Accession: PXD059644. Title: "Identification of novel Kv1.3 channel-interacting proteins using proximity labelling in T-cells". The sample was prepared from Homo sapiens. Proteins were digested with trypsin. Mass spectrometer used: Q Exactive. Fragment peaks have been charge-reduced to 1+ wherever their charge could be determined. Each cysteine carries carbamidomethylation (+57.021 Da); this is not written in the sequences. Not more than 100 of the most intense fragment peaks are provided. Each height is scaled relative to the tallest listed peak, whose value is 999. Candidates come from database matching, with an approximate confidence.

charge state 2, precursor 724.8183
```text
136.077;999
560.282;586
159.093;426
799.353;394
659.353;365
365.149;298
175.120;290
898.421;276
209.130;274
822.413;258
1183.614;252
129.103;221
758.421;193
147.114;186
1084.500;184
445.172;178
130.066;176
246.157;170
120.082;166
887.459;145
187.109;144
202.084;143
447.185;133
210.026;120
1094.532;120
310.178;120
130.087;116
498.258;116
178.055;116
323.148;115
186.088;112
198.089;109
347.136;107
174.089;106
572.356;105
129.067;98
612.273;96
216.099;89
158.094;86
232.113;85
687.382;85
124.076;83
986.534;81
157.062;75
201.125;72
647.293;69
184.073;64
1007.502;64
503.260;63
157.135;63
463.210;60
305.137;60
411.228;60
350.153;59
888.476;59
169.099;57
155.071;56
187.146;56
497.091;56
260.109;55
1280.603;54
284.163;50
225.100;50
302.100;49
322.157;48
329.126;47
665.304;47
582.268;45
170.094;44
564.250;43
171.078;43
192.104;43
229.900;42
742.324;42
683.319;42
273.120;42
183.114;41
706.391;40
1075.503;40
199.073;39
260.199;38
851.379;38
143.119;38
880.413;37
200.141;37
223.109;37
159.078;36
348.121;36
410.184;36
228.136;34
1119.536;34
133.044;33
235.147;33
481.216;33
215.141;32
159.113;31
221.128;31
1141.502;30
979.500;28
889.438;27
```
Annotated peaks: 129.103 y1-H2O+; 130.087 y1-NH3+; 136.077 immonium Y; 147.114 y1+; 159.093 immonium W; 174.089 a2+; 184.073 b2-H2O+; 202.084 b2+; 302.100 int GED; 310.178 y2+; 347.136 b3-H2O+; 348.121 b3-NH3+; 365.149 b3+; 411.228 y3+; 498.258 y4+; 742.324 y6+; 799.353 y7+; 880.413 y8-H2O+; 898.421 y8+; 1084.500 y9+
Leading candidate: NSYWVGEDSTYK
Certainty: 99%
Other possibilities: nothing close
Modifications: none
Molecular formula: C65H89N15O23
Monoisotopic mass: 1447.6256 Da
Mass error: -2.4 ppm
Backbone bonds with an ion: 9 of 11
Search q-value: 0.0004
Protein match: Large ribosomal subunit protein eL15 (RPL15, P61313)
Location: 117-128
Species: Homo sapiens
Cleavage: one end was not made by the enzyme
Residues whose order the peaks leave open: N1-S2, E7-D8